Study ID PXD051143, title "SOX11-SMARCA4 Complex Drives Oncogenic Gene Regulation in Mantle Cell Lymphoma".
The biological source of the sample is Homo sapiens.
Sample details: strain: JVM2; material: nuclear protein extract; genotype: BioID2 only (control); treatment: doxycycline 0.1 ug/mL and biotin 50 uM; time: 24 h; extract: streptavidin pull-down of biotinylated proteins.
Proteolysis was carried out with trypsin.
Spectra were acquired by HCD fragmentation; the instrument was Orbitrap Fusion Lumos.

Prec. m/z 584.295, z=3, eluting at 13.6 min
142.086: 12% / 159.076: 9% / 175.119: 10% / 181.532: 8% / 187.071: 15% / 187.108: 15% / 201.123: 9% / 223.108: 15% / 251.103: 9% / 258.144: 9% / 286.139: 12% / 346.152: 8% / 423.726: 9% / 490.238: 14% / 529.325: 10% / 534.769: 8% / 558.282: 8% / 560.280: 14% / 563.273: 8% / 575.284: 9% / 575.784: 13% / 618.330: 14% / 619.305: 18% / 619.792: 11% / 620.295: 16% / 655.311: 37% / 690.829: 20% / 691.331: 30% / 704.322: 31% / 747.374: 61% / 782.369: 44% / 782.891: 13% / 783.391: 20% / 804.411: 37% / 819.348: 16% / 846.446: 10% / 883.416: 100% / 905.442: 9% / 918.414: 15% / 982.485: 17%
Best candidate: K[+58.0055]ALAAGGYDVEKNNSR
Confidence: more likely than not, 75%
Could also be: none close
Fragment assignments:
y6 747.374
y12²⁺ 655.311
y13²⁺+i 691.331
y15²⁺+i 783.391
y13²⁺ 690.829
y11²⁺+i 620.295
y4 490.238
y5 618.330
y15²⁺ 782.891
y11²⁺ 619.792
y7 846.446
y1 175.119
y7²⁺ 423.726
b9 905.442
b2 258.144